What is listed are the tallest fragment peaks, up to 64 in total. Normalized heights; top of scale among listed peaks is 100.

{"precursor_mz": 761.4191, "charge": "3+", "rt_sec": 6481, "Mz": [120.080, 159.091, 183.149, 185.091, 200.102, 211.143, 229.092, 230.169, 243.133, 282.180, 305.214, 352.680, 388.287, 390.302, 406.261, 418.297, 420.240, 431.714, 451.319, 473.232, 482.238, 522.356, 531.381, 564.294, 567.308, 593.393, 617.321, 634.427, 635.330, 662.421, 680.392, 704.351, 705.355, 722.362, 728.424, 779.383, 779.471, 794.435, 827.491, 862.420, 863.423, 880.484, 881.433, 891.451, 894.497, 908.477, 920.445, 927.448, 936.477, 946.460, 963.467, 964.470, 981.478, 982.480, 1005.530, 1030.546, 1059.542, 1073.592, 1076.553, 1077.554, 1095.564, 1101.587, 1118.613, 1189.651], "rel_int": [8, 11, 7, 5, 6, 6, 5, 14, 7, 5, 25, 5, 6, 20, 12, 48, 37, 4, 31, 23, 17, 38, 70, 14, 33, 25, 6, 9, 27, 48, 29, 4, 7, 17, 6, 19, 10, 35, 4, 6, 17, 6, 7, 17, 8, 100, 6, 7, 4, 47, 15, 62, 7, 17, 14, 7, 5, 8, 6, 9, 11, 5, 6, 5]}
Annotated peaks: y1 (451.32); y2 (522.36); y3 (593.39); y4 (779.47); y5 (894.50); b1 (420.24); b2 (567.31); b3 (680.39); b4 (794.44); b5 (908.48); b6 (1005.53); b7 (1118.61); b8 (1189.65); b5-NH3 (891.45); b7-NH3 (1101.59); a5 (880.48); PLA internal (282.18); imm(F) (120.08); imm(W) (159.09); intact tag (305.21)
Assignment: [TMTpro]-N[Deamidated]FINNPLAQADWAAK[TMTpro], probability 99%
Monoisotopic mass: 2281.2352 Da
Explained intensity: 40%
Cleavages seen: 13 of 14
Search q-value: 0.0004
Protein match: Myosin-9 (Myh9, Q8VDD5)
Position in protein: 15-29

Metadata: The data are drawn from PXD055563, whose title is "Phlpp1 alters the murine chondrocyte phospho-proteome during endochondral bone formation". The sample originates from Mus musculus. Recorded for this sample: material: chondrocytes; extract: total protein (unenriched); fraction: 10. Protein digestion was performed with trypsin. Which instrument? Orbitrap Fusion Lumos.